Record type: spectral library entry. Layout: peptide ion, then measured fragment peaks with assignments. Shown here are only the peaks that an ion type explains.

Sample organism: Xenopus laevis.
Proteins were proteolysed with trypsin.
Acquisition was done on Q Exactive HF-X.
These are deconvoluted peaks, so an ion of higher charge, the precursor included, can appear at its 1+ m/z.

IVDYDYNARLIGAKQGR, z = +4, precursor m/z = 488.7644
- 101.071: 79 <imm(Q)>
- 101.107: 26 <imm(K)>
- 136.075: 393 <imm(Y)>
- 158.092: 34 <y1-NH3>
- 175.119: 166 <y1>
- 185.165: 300 <a2>
- 213.159: 58 <b2>
- 308.680: 22 <y6 2+>
- 360.198: 31 <y3>
- 394.123: 29 <int. DYD>
- 616.351: 106 <y6>
- 729.438: 22 <y7>
- 861.928: 22 <y15-NH3 2+>
- 1069.655: 76 <y10>
- 1183.700: 155 <y11>
- 1329.736: 45 <y12-NH3>
- 1346.761: 469 <y12>
- 1444.768: 86 <y13-NH3>
- 1461.787: 999 <y13>
- 1624.849: 258 <y14>
- 1739.876: 214 <y15>
Confidence: almost certain

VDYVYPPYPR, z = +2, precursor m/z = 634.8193
- 136.076: 611 <imm(Y)>
- 175.119: 12 <y1>
- 187.107: 44 <a2>
- 215.102: 120 <b2>
- 233.128: 16 <int. YP-CO>
- 235.144: 135 <int. YV-CO>
- 251.102: 27 <int. DY-CO>
- 255.145: 19 <y2-NH3>
- 261.123: 25 <int. YP>
- 263.139: 83 <int. YV>
- 272.171: 51 <y2>
- 279.097: 61 <int. DY>
- 350.171: 14 <a3>
- 358.175: 33 <int. YPP>
- 360.154: 12 <b3-H2O>
- 378.165: 430 <b3>
- 449.239: 46 <a4>
- 455.228: 10 <int. PPYP>
- 477.234: 42 <b4>
- 532.287: 112 <y4>
- 541.228: 16 <int. DYVY>
- 612.313: 83 <y5-NH3>
- 629.340: 999 <y5>
- 775.379: 19 <y6-NH3>
- 792.403: 624 <y6>
- 891.471: 172 <y7>
- 1054.535: 101 <y8>
- 1169.564: 59 <y9>
Confidence: almost certain

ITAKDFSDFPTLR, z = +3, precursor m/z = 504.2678
- 120.081: 960 <imm(F)>
- 175.119: 163 <y1>
- 187.144: 138 <a2>
- 215.139: 95 <b2>
- 243.655: 324 <y4 2+>
- 288.204: 48 <y2>
- 389.250: 166 <y3>
- 468.292: 68 <y4-H2O>
- 469.277: 65 <y4-NH3>
- 486.302: 999 <y4>
- 529.298: 62 <b5>
- 613.314: 56 <y10 2+>
- 633.372: 285 <y5>
- 676.367: 49 <b6>
- 748.399: 67 <y6>
- 835.431: 95 <y7>
- 878.424: 196 <b8>
- 982.501: 112 <y8>
- 1097.522: 205 <y9>
Confidence: almost certain

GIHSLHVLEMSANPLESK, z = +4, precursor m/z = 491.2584
- 102.055: 60 <imm(E)>
- 104.053: 129 <imm(M)>
- 110.071: 148 <imm(H)>
- 129.102: 226 <y1-H2O>
- 130.086: 79 <y1-NH3>
- 141.066: 24 <int. SA-H2O>
- 143.118: 85 <a2>
- 147.113: 127 <y1>
- 159.076: 30 <int. SA>
- 171.113: 12 <b2>
- 183.149: 141 <int. PL-CO>
- 186.087: 38 <int. AN>
- 201.069: 32 <int. MS-H2O>
- 201.124: 12 <int. SL>
- 211.144: 86 <int. PL>
- 215.139: 165 <int. LE-CO>
- 216.133: 18 <y2-H2O>
- 219.079: 19 <int. MS>
- 234.145: 170 <y2>
- 243.134: 156 <int. LE>
- 278.161: 18 <y5-H2O 2+>
- 290.161: 45 <b3-H2O>
- 308.172: 85 <b3>
- 338.182: 34 <int. IHS>
- 340.186: 91 <int. PLE>
- 345.176: 222 <y3-H2O>
- 363.186: 135 <y3>
- 395.201: 15 <b4>
- 420.245: 16 <b8-H2O 2+>
- 427.219: 38 <int. PLES>
- 475.239: 17 <int. HSLH>
- 476.271: 177 <y4>
- 484.769: 40 <b9-H2O 2+>
- 555.313: 42 <y5-H2O>
- 573.323: 888 <y5>
- 602.811: 71 <b11 2+>
- 617.353: 17 <a6>
- 629.323: 27 <b12-H2O 2+>
- 638.327: 17 <b12 2+>
- 645.346: 323 <b6>
- 687.361: 42 <y6>
- 744.413: 479 <b7>
- 857.498: 272 <b8>
- 986.539: 999 <b9>
- 1117.582: 116 <b10>
- 1186.602: 342 <b11-H2O>
Confidence: almost certain